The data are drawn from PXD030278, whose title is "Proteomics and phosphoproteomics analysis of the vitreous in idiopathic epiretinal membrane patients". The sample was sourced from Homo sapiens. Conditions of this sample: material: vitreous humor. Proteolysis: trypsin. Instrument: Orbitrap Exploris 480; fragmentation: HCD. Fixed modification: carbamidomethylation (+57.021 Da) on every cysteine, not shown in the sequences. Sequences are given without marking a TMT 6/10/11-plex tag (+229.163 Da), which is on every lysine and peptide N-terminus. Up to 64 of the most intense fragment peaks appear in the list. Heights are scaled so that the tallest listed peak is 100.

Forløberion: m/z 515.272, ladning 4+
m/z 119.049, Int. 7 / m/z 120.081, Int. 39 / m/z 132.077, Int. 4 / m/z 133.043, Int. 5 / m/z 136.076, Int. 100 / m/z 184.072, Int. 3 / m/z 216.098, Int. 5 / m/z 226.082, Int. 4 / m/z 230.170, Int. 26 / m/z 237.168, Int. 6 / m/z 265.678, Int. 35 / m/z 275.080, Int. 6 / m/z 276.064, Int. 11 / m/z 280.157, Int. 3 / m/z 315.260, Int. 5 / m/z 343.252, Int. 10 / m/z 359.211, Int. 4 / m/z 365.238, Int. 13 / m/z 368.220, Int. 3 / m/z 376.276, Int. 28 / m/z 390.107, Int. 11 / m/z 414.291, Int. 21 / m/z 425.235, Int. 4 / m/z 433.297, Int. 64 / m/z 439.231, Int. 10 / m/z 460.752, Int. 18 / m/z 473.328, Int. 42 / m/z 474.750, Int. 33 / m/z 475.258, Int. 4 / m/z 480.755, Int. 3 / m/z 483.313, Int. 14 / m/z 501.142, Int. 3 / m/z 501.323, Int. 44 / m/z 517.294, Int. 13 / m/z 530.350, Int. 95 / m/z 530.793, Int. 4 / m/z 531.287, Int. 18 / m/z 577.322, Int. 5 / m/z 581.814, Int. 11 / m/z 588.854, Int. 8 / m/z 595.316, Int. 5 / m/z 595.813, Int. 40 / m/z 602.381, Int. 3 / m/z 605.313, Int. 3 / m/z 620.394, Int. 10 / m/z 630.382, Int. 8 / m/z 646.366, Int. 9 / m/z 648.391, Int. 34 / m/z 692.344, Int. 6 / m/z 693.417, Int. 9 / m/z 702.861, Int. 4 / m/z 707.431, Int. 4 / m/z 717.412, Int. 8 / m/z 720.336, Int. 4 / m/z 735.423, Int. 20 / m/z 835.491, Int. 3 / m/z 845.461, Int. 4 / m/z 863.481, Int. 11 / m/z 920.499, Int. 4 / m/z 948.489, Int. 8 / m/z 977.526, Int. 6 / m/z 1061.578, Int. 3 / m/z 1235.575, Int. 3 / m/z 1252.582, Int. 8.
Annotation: imm. F (120.081), imm. C(cam) (133.043), imm. Y (136.076), internal SQ (216.098), whole tag (230.170), y3^2 (265.678), internal NC (275.080), internal CD (276.064), a1 (315.260), b1 (343.252), y1 (376.276), internal NCD (390.107), b2 (414.291), y2 (433.297), a3 (473.328), b3-H2O (483.313), b3 (501.323), y3 (530.350), a4 (620.394), b4-H2O (630.382), b4 (648.391), y4 (693.417), a5 (707.431), b5-H2O (717.412), b5 (735.423), a6 (835.491), b6 (863.481), b7 (977.526), b9 (1252.582)
Peptide matches:
  IASFSQNCDIYPGK (99%)
Explained intensity: 71%; Bonds covered: 12 of 13; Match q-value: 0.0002; From protein: Kininogen-1 (KNG1, P01042); Observed mass: 2057.059 Da